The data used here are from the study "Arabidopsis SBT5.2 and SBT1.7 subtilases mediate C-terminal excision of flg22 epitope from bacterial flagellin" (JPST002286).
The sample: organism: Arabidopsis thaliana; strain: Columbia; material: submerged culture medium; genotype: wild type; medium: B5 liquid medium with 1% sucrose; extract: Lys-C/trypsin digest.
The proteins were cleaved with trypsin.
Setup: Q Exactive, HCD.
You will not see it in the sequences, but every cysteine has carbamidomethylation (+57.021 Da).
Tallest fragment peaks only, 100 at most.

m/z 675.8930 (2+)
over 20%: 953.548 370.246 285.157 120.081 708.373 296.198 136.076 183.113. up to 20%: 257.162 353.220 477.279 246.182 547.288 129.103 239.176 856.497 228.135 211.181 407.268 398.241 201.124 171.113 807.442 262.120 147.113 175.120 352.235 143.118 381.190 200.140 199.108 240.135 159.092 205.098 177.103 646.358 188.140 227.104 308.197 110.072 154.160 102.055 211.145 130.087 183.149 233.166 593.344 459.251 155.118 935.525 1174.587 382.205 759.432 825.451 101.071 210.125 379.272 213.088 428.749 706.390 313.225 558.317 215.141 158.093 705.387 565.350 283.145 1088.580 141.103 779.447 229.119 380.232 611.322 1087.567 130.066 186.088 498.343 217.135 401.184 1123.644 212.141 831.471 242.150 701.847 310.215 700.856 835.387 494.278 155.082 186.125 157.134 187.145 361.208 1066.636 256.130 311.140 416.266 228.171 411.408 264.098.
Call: GGLGLPPLVWDVK - high
PTMs: none; Molecular formula: C65H103N15O16; Intensity explained: 51%; Bonds covered: 10 of 12; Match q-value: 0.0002; Protein: Pathogenesis-related protein 1 (ATCAPE4, Q9SW04)
Fragment ions: 129.103 y1-H2O, 130.087 y1-NH3, 147.113 y1, 159.092 immonium W, 200.140 a3, 210.125 b3-H2O, 228.135 b3, 228.171 y2-H2O, 246.182 y2, 257.162 a4, 285.157 b4, 308.197 int LPP, 310.215 int PLV, 361.208 y3, 370.246 a5, 380.232 b5-H2O, 398.241 b5, 401.184 int VWD, 407.268 int PPLV, 428.749 y7^2+, 477.279 y8^2+, 547.288 y4, 593.344 int PPLVW, 611.322 int PLVWD, 646.358 y5, 708.373 int PPLVWD, 759.432 y6, 856.497 y7, 935.525 y8-H2O, 953.548 y8, 1066.636 y9, 1123.644 y10